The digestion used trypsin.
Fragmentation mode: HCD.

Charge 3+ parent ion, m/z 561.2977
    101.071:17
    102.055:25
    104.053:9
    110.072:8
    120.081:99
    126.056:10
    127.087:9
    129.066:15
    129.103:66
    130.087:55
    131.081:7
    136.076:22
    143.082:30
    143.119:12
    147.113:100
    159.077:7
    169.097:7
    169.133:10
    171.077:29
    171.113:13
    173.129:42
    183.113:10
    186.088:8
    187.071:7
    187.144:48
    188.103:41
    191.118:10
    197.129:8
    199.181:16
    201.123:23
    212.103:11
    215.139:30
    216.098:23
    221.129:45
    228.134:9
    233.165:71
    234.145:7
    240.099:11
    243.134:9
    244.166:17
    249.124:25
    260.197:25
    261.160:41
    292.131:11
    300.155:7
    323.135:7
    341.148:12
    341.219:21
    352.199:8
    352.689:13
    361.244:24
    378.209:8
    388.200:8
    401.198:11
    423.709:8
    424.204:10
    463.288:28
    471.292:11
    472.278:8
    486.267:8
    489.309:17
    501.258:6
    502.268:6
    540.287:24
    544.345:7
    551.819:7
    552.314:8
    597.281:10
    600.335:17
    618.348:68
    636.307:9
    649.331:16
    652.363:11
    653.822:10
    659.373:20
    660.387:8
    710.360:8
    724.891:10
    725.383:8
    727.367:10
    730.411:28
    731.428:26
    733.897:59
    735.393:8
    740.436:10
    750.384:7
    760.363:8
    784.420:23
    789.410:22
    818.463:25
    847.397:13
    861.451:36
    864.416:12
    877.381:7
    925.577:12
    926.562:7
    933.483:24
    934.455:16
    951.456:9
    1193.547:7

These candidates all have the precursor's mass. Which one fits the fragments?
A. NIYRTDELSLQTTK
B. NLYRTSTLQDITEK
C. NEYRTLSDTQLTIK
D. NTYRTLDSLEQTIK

Select D (NTYRTLDSLEQTIK). In terms of matched b and y ions, the counts are 3 for A, 4 for B, 6 for C and 15 for D.

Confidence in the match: 99%
Assigned peaks:
m/z 101.071: imm(Q)
m/z 102.055: imm(E)
m/z 129.103: y1-H2O
m/z 130.087: y1-NH3
m/z 136.076: imm(Y)
m/z 147.113: y1
m/z 188.103: a2
m/z 216.098: b2
m/z 260.197: y2
m/z 361.244: y3
m/z 423.709: b7-H2O^2
m/z 424.204: b7-NH3^2
m/z 471.292: y4-H2O
m/z 472.278: y4-NH3
m/z 486.267: int. RTLD
m/z 489.309: y4
m/z 600.335: y5-H2O
m/z 618.348: y5
m/z 636.307: b5
m/z 652.363: y11^2
m/z 724.891: y12-H2O^2
m/z 725.383: y12-NH3^2
m/z 731.428: y6
m/z 733.897: y12^2
m/z 784.420: y13^2
m/z 818.463: y7
m/z 847.397: b7-NH3
m/z 864.416: b7
m/z 933.483: y8
m/z 951.456: b8